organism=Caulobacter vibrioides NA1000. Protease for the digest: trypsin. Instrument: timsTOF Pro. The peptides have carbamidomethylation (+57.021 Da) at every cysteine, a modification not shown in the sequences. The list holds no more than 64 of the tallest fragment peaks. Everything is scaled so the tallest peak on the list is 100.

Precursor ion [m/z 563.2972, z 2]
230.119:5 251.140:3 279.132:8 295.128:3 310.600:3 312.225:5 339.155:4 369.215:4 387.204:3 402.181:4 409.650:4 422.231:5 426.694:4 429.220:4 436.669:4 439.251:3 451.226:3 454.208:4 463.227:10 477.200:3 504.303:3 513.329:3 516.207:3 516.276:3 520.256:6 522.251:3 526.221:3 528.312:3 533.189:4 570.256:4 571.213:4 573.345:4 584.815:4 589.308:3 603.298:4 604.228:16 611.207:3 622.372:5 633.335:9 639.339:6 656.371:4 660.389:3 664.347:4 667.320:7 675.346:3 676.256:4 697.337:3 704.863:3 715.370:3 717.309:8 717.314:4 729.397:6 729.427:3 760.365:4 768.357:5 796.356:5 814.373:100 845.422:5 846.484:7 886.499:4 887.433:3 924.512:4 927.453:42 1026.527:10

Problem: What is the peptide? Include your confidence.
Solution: VVLPLDHGFE 99%

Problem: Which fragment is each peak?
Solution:
* 295.128 = y2+
* 312.225 = b3+
* 439.251 = internal LPLD
* 463.227 = internal PLDH
* 604.228 = y5+
* 667.320 = internal PLDHGF
* 717.314 = y6+
* 796.356 = y7-H2O+
* 814.373 = y7+
* 927.453 = y8+
* 1026.527 = y9+

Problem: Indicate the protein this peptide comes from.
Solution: Transcription-repair-coupling factor (mfd, A0A0H3C9F5), residues 438 to 447.

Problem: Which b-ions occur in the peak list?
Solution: b3.

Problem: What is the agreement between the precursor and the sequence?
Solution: Since the calculated m/z is 563.3006, the error works out to -6.0 ppm.